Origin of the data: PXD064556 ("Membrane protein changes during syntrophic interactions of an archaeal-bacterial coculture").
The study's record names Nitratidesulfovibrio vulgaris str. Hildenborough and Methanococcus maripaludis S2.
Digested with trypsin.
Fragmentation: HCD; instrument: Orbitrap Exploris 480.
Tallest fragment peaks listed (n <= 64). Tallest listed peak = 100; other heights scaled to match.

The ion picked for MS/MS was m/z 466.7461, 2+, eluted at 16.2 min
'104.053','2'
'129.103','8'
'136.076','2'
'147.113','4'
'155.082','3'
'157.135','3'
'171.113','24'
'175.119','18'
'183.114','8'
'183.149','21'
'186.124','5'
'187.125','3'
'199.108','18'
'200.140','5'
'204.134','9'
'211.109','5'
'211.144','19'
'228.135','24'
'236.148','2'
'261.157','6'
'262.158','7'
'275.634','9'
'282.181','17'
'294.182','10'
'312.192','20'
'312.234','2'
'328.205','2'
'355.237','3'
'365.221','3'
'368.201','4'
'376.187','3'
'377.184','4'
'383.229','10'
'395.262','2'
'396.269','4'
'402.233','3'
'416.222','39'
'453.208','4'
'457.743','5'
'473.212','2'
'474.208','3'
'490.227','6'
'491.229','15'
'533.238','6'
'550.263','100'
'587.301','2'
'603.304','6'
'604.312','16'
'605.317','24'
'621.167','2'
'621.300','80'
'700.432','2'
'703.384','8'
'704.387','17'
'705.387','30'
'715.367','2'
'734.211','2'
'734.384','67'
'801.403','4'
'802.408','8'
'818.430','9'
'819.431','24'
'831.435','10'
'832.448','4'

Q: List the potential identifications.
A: TPLAPYDR 99%

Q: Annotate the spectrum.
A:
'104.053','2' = ?
'129.103','8' = ?
'136.076','2' = immonium Y
'147.113','4' = ?
'155.082','3' = ?
'157.135','3' = ?
'171.113','24' = a2
'175.119','18' = y1
'183.114','8' = ?
'183.149','21' = internal-PL-CO
'186.124','5' = ?
'187.125','3' = ?
'199.108','18' = b2
'200.140','5' = ?
'204.134','9' = ?
'211.109','5' = ?
'211.144','19' = internal-PL
'228.135','24' = ?
'236.148','2' = ?
'261.157','6' = ?
'262.158','7' = ?
'275.634','9' = y4^2
'282.181','17' = internal-PLA
'294.182','10' = b3-H2O
'312.192','20' = b3
'312.234','2' = ?
'328.205','2' = ?
'355.237','3' = ?
'365.221','3' = b4-H2O
'368.201','4' = ?
'376.187','3' = ?
'377.184','4' = ?
'383.229','10' = b4
'395.262','2' = ?
'396.269','4' = ?
'402.233','3' = ?
'416.222','39' = y7^2
'453.208','4' = y3
'457.743','5' = precursor-H2O^2
'473.212','2' = ?
'474.208','3' = ?
'490.227','6' = ?
'491.229','15' = ?
'533.238','6' = y4-NH3
'550.263','100' = y4
'587.301','2' = ?
'603.304','6' = ?
'604.312','16' = ?
'605.317','24' = ?
'621.167','2' = ?
'621.300','80' = y5
'700.432','2' = ?
'703.384','8' = ?
'704.387','17' = ?
'705.387','30' = ?
'715.367','2' = ?
'734.211','2' = ?
'734.384','67' = y6
'801.403','4' = ?
'802.408','8' = ?
'818.430','9' = ?
'819.431','24' = ?
'831.435','10' = y7
'832.448','4' = ?

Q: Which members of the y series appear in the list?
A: y1, y3, y4, y5, y6 and y7.

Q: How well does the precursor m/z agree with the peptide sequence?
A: Computed m/z 466.7454, giving +1.4 ppm error.

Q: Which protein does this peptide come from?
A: Energy-converting hydrogenase A subunit F (ehaF, Q6LX99, Methanococcus maripaludis), residues 57 to 64.